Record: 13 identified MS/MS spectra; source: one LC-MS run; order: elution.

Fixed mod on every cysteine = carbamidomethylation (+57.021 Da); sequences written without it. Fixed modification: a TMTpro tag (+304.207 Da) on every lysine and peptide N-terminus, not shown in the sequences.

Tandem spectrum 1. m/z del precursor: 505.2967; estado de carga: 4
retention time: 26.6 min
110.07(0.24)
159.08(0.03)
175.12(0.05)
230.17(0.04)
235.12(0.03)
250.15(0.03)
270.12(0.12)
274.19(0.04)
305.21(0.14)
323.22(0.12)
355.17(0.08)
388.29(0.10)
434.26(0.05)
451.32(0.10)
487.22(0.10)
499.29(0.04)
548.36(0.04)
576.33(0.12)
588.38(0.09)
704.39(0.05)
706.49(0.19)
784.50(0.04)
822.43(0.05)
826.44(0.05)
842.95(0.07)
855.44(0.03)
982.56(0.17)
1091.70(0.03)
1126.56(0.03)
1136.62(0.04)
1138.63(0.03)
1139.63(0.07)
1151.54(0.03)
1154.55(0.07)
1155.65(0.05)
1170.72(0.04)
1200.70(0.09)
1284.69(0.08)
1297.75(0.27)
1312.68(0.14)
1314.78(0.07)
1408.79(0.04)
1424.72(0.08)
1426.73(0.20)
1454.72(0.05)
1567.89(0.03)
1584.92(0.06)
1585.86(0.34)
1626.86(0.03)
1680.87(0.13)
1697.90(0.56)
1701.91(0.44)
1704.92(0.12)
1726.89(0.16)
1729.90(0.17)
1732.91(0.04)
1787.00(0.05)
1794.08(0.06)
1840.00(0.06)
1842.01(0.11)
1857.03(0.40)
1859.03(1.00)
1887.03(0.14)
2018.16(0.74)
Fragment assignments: prec (2018.16), y8-NH3 (1297.75), y3 (706.49), b9 (1312.68), cleaved tag (305.21), b3 (576.33), y1 (451.32), y7-NH3 (1200.70), a9 (1284.69), y8 (1314.78), y11 (1584.92), b4 (704.39), b1 (434.26), y11-NH3 (1567.89)
Shortlist:
* EAAQPPREEVRK (0.90)
Chemical formula: C75[13C]14H150N22[15N]4O26; Theoretical neutral mass: 2017.1566 Da; Protein: F-actin monooxygenase (Mical3, A0A8I6A4K7); Protein positions: 1706-1717; Stretches of unproven order: P5-E9, V10-R11

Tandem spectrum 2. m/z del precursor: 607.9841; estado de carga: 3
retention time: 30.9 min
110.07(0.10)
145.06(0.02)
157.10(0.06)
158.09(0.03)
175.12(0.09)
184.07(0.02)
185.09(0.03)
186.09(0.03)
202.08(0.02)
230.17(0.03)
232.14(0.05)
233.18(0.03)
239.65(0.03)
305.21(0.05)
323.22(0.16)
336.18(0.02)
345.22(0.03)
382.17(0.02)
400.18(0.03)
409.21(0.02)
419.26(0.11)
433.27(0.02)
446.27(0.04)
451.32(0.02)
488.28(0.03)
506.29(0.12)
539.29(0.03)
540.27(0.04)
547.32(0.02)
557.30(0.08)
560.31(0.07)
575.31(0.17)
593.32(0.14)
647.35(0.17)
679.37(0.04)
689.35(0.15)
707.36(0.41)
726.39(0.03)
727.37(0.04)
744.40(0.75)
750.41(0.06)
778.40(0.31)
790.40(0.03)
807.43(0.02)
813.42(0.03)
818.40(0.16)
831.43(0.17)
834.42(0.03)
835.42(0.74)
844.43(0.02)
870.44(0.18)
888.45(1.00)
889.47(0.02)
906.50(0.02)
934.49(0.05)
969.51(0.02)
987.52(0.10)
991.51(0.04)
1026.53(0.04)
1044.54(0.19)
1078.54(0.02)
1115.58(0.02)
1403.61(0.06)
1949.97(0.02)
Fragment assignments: y9 (888.45), y7 (744.40), b6 (835.42), b4 (707.36), b5 (778.40), y11 (1044.54), y9-H2O (870.44), b3-H2O (575.31), y6 (647.35), y8 (831.43), b6-NH3 (818.40), b4-H2O (689.35), b3 (593.32), b2 (506.29), b1 (419.26), y10 (987.52), y1 (175.12), y5 (560.31), GV internal (157.10), a5 (750.41), cleaved tag (305.21), b7 (934.49), y2 (232.14), y7-NH3 (727.37), y4 (446.27), a4 (679.37), y11-H2O (1026.53), b8 (991.51), b2-H2O (488.28), y3 (345.22), NA internal (186.09), y1-NH3 (158.09), y8-H2O (813.42), SP internal (185.09), PSNT internal (400.18), y7-H2O (726.39), a6 (807.43), SN-H2O internal (184.07), y12 (1115.58), a7 (906.50), GS internal (145.06), b9 (1078.54), y10-H2O (969.51), SN internal (202.08)
Shortlist:
* NSSNAGVGSPSNTIGR (0.99)
Chemical formula: C67[13C]7H125N23[15N]2O28; Theoretical neutral mass: 1820.9301 Da; Protein: Cytoplasmic linker associated protein 1 (Clasp1, F1LNQ9); Protein positions: 1123-1138; Stretches of unproven order: none

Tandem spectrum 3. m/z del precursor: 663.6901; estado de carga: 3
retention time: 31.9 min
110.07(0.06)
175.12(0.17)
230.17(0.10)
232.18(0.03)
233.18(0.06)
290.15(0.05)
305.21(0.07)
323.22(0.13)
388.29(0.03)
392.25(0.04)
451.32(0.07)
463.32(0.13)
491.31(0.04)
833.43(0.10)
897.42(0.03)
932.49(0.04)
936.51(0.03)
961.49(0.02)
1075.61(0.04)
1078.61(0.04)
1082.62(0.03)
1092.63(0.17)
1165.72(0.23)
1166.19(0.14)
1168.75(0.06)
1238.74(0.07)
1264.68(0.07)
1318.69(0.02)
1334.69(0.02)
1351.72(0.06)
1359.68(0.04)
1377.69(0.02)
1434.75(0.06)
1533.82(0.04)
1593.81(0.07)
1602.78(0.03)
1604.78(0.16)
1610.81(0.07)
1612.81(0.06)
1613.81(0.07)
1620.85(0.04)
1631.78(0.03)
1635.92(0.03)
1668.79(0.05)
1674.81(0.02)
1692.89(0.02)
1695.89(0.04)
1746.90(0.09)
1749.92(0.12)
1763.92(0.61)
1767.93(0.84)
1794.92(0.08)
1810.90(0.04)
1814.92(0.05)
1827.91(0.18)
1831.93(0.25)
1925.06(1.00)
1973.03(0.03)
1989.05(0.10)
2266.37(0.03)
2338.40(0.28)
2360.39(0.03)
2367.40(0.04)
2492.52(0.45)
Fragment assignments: y1 (175.12), y6 (1092.63), a2 (463.32), prec (1989.05), b6-CH4SO (833.43), cleaved tag (305.21), y8 (1264.68), y10-CH4SO (1434.75), y9 (1351.72), y2 (290.15), y6-NH3 (1075.61), b2 (491.31), b1 (392.25), y11-CH4SO (1533.82), b10-CH4SO (1635.92), b6 (897.42), b7-CH4SO (961.49), y9-NH3 (1334.69)
Shortlist:
* SVM(ox)SGDQLKEDR (0.90)
Chemical formula: C70[13C]14H143N19[15N]4O29S; Theoretical neutral mass: 1988.0494 Da; Protein: GTPase activating protein and VPS9 domains 1 (Gapvd1, A0A8I5Y674); Protein positions: 423-434; Stretches of unproven order: G5-D6, Q7-E10

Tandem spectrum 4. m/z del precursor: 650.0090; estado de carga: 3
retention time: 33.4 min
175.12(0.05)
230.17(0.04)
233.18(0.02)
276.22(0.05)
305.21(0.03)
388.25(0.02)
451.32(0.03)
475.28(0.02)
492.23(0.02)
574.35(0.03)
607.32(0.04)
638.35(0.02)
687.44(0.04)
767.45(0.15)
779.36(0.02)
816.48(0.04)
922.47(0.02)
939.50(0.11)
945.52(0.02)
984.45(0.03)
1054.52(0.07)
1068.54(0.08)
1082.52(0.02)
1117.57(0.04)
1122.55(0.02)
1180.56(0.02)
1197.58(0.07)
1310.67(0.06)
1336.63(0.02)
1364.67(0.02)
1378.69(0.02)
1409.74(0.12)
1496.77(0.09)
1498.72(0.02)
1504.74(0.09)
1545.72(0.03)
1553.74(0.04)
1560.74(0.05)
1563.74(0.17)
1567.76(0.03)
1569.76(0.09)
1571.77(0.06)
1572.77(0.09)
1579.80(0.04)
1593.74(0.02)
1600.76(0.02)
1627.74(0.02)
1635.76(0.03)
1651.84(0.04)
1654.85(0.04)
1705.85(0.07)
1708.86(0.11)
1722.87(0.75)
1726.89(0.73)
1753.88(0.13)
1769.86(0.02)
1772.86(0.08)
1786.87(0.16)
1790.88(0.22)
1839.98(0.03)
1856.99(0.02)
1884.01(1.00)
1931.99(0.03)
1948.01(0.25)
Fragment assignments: prec (1948.01), y3 (767.45), y9 (1409.74), y5 (939.50), y10 (1496.77), y6 (1068.54), y7 (1197.58), y8 (1310.67), y1 (175.12), b8-CH4SO (1117.57), b5-CH4SO (816.48), b4-CH4SO (687.44), b3-CH4SO (574.35), cleaved tag (305.21), b6-CH4SO (945.52), b3 (638.35), y7-NH3 (1180.56), b2-CH4SO (475.28), y5-NH3 (922.47)
Shortlist:
* M(ox)SVIEEGDCKR (0.90)
Chemical formula: C68[13C]14H140N18[15N]4O27S2; Theoretical neutral mass: 1947.0051 Da; Protein: Glycogen phosphorylase, brain form (Pygb, P53534); Protein positions: 429-439; Stretches of unproven order: G7-D8, C9-K10

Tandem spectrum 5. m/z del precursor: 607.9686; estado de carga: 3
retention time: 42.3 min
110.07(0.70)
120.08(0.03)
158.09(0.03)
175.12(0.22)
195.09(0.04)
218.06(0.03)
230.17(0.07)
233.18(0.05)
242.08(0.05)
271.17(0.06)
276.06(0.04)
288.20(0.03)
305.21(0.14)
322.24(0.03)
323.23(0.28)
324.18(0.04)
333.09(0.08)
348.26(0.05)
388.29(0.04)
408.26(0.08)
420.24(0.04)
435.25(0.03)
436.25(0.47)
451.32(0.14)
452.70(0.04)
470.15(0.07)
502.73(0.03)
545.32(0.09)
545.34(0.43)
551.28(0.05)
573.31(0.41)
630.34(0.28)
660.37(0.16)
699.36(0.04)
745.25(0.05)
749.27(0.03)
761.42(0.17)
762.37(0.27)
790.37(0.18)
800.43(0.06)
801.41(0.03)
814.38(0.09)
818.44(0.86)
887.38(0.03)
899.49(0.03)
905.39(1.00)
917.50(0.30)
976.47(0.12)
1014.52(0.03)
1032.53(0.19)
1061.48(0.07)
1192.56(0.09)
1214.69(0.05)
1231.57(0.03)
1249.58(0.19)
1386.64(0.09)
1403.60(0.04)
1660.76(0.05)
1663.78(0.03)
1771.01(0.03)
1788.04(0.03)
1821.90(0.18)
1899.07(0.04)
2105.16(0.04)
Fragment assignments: b5 (905.39), y8 (818.44), imm H (110.07), b1 (436.25), y5 (545.34), b2 (573.31), y9 (917.50), b3 (630.34), a4 (762.37), y1 (175.12), y10 (1032.53), y12 (1249.58), prec (1821.90), b4 (790.37), y7 (761.42), y6 (660.37), cleaved tag (305.21), y13 (1386.64), a2 (545.32), y11 (1192.56), a1 (408.26), GCD internal (333.09), b7 (1061.48), HGCD internal (470.15), y8-H2O (800.43), y2-NH3 (271.17), CD internal (276.06), b11-H2O (1403.60), HG internal (195.09), y1-NH3 (158.09), GC internal (218.06), y2 (288.20), b6^2 (502.73), y8-NH3 (801.41), b5-H2O (887.38), y10-H2O (1014.52), y9-H2O (899.49), y12-H2O (1231.57)
Shortlist:
* MHGCDVGTDGSLLR (0.99)
Chemical formula: C68[13C]7H125N21[15N]2O25S2; Theoretical neutral mass: 1820.8834 Da; Protein: A2b (RT1-A2b, Q9QYP7); Protein positions: 98-111; Stretches of unproven order: G10-L12

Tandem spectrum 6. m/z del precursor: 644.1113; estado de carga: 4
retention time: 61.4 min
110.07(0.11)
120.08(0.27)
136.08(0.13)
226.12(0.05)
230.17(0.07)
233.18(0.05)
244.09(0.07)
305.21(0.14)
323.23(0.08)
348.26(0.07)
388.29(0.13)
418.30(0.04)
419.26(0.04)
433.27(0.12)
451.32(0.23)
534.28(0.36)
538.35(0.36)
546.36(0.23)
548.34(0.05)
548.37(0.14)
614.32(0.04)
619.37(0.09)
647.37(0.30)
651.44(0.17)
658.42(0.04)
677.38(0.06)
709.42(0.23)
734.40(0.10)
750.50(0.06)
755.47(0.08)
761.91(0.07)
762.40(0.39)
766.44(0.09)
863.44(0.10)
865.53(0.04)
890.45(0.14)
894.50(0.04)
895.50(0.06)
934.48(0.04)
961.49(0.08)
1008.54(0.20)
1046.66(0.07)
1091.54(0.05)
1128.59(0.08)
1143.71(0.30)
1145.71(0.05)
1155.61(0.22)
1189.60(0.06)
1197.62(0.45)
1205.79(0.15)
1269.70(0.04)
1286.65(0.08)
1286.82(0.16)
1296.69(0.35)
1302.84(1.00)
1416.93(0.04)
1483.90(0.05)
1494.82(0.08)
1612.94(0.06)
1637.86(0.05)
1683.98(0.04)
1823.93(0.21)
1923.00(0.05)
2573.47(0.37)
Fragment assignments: b4 (762.40), b2 (534.28), y2 (538.35), b3 (647.37), y1 (451.32), b11 (1823.93), y3 (651.44), b5 (890.45), cleaved tag (305.21), y5^2 (433.27), a4 (734.40), a3 (619.37), b6 (961.49), y9 (1612.94), y4 (750.50), EDK internal (677.38), y8 (1483.90), b9 (1637.86), b12 (1923.00), b1 (419.26), y10 (1683.98), y5 (865.53)
Shortlist:
* NDLDQAEDKADVLSK (0.99)
Chemical formula: C92[13C]21H188N22[15N]6O38; Theoretical neutral mass: 2572.4166 Da; Protein: RAB GTPase activating protein 1-like (Rabgap1l, A0A8I6AXS5); Protein positions: 844-858; Stretches of unproven order: D8-K9
Probable co-eluting peptide: QIYGQNFIPPKQPK, 4+, precursor 643.39. Ions: b2 (546.36), y2 (548.37), b3 (709.42), b4 (766.44), b5 (894.50), b6 (1008.54), b7 (1155.61), y5 (1205.79), y6 (1302.84)

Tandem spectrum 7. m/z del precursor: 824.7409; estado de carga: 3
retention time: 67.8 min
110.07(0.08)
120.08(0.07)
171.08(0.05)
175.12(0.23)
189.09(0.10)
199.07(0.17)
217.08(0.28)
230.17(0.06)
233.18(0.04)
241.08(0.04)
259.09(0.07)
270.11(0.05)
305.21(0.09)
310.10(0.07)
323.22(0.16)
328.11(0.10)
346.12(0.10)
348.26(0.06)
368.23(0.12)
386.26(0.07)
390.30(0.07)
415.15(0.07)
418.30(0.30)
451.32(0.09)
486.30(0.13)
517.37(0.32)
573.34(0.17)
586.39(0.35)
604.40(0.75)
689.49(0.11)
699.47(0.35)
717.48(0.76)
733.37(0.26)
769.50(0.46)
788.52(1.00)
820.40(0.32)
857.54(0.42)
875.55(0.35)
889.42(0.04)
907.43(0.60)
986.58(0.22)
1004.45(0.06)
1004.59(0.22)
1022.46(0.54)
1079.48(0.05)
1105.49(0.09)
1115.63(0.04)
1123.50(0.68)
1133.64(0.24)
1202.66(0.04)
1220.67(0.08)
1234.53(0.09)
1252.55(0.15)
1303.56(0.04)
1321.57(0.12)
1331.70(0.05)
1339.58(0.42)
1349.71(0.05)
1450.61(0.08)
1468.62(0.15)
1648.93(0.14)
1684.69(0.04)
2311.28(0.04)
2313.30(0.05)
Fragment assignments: b5 (788.52), b4 (717.48), b3 (604.40), y10 (1123.50), y8 (907.43), y9 (1022.46), y12 (1339.58), b6-H2O (857.54), b6 (875.55), b3-H2O (586.39), b4-H2O (699.47), y7 (820.40), b2 (517.37), b1 (418.30), SE internal (217.08), y6 (733.37), b8 (1133.64), y1 (175.12), b7-H2O (986.58), b7 (1004.59), SE-H2O internal (199.07), y5 (573.34), y11 (1252.55), y13 (1468.62), y4 (486.30), y12-H2O (1321.57), y3-NH3 (368.23), a4 (689.49), SEE-H2O internal (328.11), ST internal (189.09), SEE internal (346.12), y10-H2O (1105.49), cleaved tag (305.21), y11-H2O (1234.53), y13-H2O (1450.61), b9 (1220.67), EE internal (259.09), a1 (390.30), y9-H2O (1004.45), ST-H2O internal (171.08), b10 (1349.71), b10-H2O (1331.70), y8-H2O (889.42), y15 (1684.69), b9-H2O (1202.66), EE-H2O internal (241.08), b8-H2O (1115.63)
Shortlist:
* IVSIASEESETDSSCSTPLR (0.99)
Chemical formula: C95[13C]7H171N25[15N]2O41S; Theoretical neutral mass: 2471.2022 Da; Protein: Trafficking kinesin-binding protein 2 (Trak2, Q8R2H7); Protein positions: 177-196; Stretches of unproven order: T17-L19

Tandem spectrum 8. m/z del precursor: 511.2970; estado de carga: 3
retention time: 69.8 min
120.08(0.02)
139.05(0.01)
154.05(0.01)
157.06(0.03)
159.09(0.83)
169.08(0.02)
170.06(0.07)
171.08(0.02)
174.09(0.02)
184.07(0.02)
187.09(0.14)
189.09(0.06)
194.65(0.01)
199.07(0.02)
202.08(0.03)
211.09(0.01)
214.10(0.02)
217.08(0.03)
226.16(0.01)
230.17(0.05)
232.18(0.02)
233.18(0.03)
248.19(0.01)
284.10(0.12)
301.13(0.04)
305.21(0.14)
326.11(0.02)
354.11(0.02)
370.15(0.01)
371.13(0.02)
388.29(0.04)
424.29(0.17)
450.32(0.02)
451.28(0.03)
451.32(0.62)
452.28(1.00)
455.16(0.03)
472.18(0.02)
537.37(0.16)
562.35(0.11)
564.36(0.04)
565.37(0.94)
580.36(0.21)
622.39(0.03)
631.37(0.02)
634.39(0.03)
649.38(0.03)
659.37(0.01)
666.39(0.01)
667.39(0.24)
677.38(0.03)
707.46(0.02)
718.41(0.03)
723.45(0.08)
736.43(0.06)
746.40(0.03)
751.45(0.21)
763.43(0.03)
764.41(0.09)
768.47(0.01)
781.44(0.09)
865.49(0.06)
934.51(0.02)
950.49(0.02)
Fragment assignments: b1 (452.28), b2 (565.37), imm W (159.09), y1 (451.32), y3 (667.39), b3 (751.45), y2 (580.36), a1 (424.29), a2 (537.37), cleaved tag (305.21), y2-H2O (562.35), y4-NH3 (764.41), y4 (781.44), a3 (723.45), b4 (865.49), SE-CO internal (189.09), WN internal (301.13), y3-H2O (649.38), y4-H2O (763.43), SE internal (217.08), NS internal (202.08), NS-H2O internal (184.07), b5-H2O (934.51), SE-H2O internal (199.07), NS-CO internal (174.09), imm F (120.08), y5-NH3 (950.49), y1^2 (226.16)
Shortlist:
* FIWNSEK (0.99)
Chemical formula: C60[13C]14H112N12[15N]4O18; Theoretical neutral mass: 1530.8692 Da; Protein: Sodium/potassium-transporting ATPase subunit beta-1 (Atp1b1, P07340); Protein positions: 15-21; Stretches of unproven order: none

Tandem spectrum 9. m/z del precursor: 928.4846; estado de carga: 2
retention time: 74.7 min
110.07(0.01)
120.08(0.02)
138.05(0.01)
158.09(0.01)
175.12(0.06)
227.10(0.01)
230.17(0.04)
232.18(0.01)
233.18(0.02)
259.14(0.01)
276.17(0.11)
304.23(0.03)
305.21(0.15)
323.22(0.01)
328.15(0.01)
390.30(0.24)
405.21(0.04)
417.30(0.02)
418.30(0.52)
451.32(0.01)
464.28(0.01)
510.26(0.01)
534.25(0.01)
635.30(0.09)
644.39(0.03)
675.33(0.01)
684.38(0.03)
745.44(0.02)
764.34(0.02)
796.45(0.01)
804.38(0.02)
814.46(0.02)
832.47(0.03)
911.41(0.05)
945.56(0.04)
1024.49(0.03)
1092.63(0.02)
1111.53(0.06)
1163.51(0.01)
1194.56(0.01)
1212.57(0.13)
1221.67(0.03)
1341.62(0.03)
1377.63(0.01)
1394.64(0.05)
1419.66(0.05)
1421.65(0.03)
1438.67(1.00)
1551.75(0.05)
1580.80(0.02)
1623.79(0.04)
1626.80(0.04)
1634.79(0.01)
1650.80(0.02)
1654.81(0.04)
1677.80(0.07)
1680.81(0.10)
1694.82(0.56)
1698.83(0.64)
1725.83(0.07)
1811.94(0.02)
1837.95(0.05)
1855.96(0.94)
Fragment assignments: y12 (1438.67), prec (1855.96), b1 (418.30), a1 (390.30), cleaved tag (305.21), y10 (1212.57), y2 (276.17), y5 (635.30), y1 (175.12), y9 (1111.53), y7 (911.41), b6 (945.56), y3 (405.21), y11 (1341.62), b5 (832.47), y12-NH3 (1421.65), b3 (644.39), y8 (1024.49), b8 (1221.67), y6 (764.34), b7 (1092.63), imm F (120.08), b4 (745.44), b11 (1580.80), b5-H2O (814.46), PET internal (328.15), y1-NH3 (158.09), y2-NH3 (259.14), PE internal (227.10), PETSLF internal (675.33), y4 (534.25), y10-H2O (1194.56)
Shortlist:
* LPETSLFETEETR (0.99)
Chemical formula: C75[13C]7H131N17[15N]2O29; Theoretical neutral mass: 1854.9536 Da; Stretches of unproven order: none

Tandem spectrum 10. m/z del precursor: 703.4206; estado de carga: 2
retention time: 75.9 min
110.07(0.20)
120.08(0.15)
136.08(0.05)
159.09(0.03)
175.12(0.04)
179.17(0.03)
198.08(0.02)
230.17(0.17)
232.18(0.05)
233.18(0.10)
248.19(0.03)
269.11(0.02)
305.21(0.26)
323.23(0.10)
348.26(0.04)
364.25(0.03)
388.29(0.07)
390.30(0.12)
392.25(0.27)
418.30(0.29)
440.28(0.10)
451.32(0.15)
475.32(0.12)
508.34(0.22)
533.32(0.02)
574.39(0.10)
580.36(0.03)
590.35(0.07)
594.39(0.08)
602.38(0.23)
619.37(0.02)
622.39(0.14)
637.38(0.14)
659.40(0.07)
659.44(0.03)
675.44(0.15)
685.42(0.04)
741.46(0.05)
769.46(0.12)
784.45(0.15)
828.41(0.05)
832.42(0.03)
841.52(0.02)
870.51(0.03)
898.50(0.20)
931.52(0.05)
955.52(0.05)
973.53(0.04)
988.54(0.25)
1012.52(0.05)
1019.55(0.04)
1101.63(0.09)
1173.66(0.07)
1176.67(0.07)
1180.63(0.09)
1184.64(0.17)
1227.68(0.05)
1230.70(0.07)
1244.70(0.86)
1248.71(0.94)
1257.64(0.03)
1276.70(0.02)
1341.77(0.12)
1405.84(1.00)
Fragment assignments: prec (1405.84), b1 (418.30), cleaved tag (305.21), y6 (988.54), y2 (508.34), b5 (898.50), y1 (451.32), imm F (120.08), y4 (784.45), b3 (622.39), y3 (637.38), b4 (769.46), a1 (390.30), b2 (475.32), a3 (594.39), y5 (931.52), b6 (955.52), a4 (741.46), a5 (870.51), y3-H2O (619.37)
Shortlist:
* LGFFEGK (0.99)
Chemical formula: C55[13C]14H106N10[15N]4O16; Theoretical neutral mass: 1404.8262 Da; Protein: Microtubule-associated protein (Map4, A0A8I5ZRQ1); Protein positions: 81-87; Stretches of unproven order: none

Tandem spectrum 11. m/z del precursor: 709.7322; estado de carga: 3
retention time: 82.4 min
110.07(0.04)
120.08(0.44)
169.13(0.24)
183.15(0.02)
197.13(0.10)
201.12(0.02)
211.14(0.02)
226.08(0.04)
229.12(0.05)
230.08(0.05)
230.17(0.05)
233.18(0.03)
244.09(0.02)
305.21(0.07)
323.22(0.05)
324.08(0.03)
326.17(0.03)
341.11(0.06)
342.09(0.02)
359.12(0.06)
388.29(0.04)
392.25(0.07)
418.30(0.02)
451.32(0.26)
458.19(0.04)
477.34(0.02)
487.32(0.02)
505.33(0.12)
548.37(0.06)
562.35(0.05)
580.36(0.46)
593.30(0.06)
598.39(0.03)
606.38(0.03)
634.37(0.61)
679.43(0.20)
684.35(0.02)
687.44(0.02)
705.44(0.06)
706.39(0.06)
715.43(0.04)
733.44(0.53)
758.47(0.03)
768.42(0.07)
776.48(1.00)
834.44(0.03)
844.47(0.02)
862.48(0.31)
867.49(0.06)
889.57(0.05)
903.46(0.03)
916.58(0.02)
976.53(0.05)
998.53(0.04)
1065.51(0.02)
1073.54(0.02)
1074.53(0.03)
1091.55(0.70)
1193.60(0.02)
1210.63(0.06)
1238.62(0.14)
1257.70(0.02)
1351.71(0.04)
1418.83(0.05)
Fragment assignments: y4 (776.48), b7 (1091.55), b3 (634.37), b4 (733.44), y2 (580.36), imm F (120.08), b5 (862.48), y1 (451.32), PV-CO internal (169.13), y3 (679.43), b8 (1238.62), b2 (505.33), PV internal (197.13), cleaved tag (305.21), b1 (392.25), a8 (1210.63), END internal (359.12), END-H2O internal (341.11), a4 (705.44), y2-H2O (562.35), b6 (976.53), y5 (889.57), EV internal (229.12), ND internal (230.08), EN-H2O internal (226.08), VEND internal (458.19), b4-H2O (715.43), b9 (1351.71), a3 (606.38), b7-NH3 (1074.53), PVE internal (326.17), y4-H2O (758.47), LP-CO internal (183.15), b5-H2O (844.47), EV-CO internal (201.12), LP internal (211.14), EN internal (244.09), b2-H2O (487.32), b7-H2O (1073.54), a2 (477.34)
Shortlist:
* SIEVENDFLPVEK (0.99)
Chemical formula: C84[13C]14H157N17[15N]4O30; Theoretical neutral mass: 2126.1756 Da; Protein: SH3 domain-containing kinase-binding protein 1 (Sh3kbp1, Q925Q9); Protein positions: 274-286; Stretches of unproven order: none

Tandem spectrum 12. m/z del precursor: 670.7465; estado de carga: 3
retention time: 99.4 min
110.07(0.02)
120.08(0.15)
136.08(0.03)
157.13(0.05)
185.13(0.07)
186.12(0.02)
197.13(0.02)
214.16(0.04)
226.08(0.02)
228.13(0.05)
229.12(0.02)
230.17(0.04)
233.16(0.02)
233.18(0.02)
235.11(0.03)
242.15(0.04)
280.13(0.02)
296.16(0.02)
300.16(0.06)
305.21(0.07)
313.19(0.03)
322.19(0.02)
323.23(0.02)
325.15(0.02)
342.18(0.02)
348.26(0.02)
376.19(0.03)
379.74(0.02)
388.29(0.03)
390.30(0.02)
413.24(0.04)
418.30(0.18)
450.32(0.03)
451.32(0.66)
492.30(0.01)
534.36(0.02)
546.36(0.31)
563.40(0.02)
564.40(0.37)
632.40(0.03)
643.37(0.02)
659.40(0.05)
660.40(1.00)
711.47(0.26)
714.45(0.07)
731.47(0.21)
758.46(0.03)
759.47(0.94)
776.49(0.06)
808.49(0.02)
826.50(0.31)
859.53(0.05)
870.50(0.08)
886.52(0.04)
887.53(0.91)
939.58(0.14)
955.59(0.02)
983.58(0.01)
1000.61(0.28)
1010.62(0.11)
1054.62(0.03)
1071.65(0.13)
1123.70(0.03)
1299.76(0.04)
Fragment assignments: b3 (660.40), b4 (759.47), b5 (887.53), y1 (451.32), y2 (564.40), y4 (826.50), b2 (546.36), b6 (1000.61), y3 (711.47), a4 (731.47), b1 (418.30), imm F (120.08), y5 (939.58), b7 (1071.65), y6 (1010.62), b5-NH3 (870.50), cleaved tag (305.21), IA internal (185.13), ALD internal (300.16), IA-CO internal (157.13), VQ internal (228.13), a5 (859.53), QI internal (242.15), QI-CO internal (214.16), b9 (1299.76), IALD internal (413.24), y7 (1123.70), LDF internal (376.19), a3 (632.40), b7-NH3 (1054.62), QIA internal (313.19), LD internal (229.12), a1 (390.30), QNV internal (342.18), b3-NH3 (643.37), y4-H2O (808.49), b6-NH3 (983.58)
Shortlist:
* LQNVQIALDFLK (0.99)
Chemical formula: C81[13C]14H158N18[15N]4O24; Theoretical neutral mass: 2009.2170 Da; Protein: Microtubule-actin cross-linking factor 1 (Macf1, D3ZHV2); Protein positions: 136-147; Stretches of unproven order: none

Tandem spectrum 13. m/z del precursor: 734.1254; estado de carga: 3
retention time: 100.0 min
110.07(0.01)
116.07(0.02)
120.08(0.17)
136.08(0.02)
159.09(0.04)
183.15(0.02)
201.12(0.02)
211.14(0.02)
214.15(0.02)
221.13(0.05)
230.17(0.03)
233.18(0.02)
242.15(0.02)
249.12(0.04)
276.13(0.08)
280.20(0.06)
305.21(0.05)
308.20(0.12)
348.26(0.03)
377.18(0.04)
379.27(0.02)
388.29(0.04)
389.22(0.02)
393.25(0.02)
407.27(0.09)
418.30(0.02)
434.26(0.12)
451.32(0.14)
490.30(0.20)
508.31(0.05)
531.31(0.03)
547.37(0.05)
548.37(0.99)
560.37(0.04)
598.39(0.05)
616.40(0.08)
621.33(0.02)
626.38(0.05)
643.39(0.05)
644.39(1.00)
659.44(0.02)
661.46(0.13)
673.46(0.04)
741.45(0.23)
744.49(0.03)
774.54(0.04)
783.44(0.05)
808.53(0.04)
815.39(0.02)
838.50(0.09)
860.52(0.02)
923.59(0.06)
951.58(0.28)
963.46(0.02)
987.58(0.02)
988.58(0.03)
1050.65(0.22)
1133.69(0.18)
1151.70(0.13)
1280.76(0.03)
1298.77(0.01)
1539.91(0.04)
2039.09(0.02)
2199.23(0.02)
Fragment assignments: b3 (644.39), y2 (548.37), b6 (951.58), b4 (741.45), b7 (1050.65), b8-H2O (1133.69), imm F (120.08), y1 (451.32), b8 (1151.70), y3 (661.46), PLP internal (308.20), b1 (434.26), PPIV internal (407.27), b5 (838.50), a3 (616.40), FQ internal (276.13), a6 (923.59), TF-CO internal (221.13), PPIVT internal (508.31), cleaved tag (305.21), b3-H2O (626.38), TFQ internal (377.18), TF internal (249.12), b11 (1539.91), y4 (774.54), b2 (531.31), b9-H2O (1280.76), VT internal (201.12), PL-CO internal (183.15), QL internal (242.15), QL-CO internal (214.15), PL internal (211.14), FQL internal (389.22), b9 (1298.77)
Shortlist:
* EPLPPIVTFQLIPK (0.99)
Chemical formula: C94[13C]14H176N18[15N]4O25; Theoretical neutral mass: 2199.3528 Da; Protein: Neurogenic locus notch homolog protein 2 (Notch2, Q9QW30); Protein positions: 2299-2312; Stretches of unproven order: none

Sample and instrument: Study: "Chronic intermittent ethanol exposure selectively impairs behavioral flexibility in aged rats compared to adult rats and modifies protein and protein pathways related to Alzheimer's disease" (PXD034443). Organism of origin: Rattus norvegicus. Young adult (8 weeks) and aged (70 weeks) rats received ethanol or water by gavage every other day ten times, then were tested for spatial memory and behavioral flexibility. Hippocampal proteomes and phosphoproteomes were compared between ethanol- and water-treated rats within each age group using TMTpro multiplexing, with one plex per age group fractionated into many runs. Conditions of this sample: material: hippocampus; time: aged (70 weeks old at start); tmt mix: ethanol gavage and water gavage rats; fraction: 19. Enzyme used for proteolysis: trypsin. The mass spectrometer used for acquisition was Q Exactive HF.